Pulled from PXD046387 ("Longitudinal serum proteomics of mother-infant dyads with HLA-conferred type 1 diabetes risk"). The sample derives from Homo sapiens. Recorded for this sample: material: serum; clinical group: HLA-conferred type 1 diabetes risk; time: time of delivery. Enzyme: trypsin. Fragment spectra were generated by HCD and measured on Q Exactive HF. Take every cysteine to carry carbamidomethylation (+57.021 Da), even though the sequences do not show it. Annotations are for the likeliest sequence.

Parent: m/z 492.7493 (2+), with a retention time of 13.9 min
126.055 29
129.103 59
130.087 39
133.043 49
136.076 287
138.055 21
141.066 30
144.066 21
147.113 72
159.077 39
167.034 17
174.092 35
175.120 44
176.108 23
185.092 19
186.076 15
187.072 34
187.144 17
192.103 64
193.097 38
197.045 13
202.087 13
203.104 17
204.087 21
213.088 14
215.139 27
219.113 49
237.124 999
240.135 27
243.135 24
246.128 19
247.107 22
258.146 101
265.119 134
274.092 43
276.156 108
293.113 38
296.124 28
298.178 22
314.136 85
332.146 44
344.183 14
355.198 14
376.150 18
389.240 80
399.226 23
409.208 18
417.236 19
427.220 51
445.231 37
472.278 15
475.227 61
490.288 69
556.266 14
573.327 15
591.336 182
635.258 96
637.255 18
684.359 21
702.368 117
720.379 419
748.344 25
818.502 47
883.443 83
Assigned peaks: 147.11 = y1 +K, 276.16 = y2 +E, 389.24 = y3 +L, 490.29 = y4 +T, 591.34 = y5 +T, 720.38 = y6 +E, 883.44 = y7 +Y, 265.12 = b2 +TY, 129.10 = y1-H2O, 130.09 = y1-NH3, 258.15 = y2-H2O, 472.28 = y4-H2O, 573.33 = y5-H2O, 702.37 = y6-H2O, 247.11 = b2-H2O, 376.15 = b3-H2O, 237.12 = a2, 185.09 = TT-H2O internal, 187.14 = TL-CO internal, 203.10 = TT internal, 215.14 = TL internal, 243.14 = LE internal, 293.11 = YE internal, 314.14 = ETT-H2O internal, 332.15 = ETT internal, 344.18 = TLE internal, 445.23 = ETTL internal, 136.08 = immonium Y
Possible peptides: {"TYETTLEK": "99%"}
Molecular formula: C43H69N9O17; Mass error: +2.9 ppm; Share of listed intensity explained: 74%; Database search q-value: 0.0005; Source protein: Albumin (ALB, P02768); Residues: 376-383; Order taken from the database: none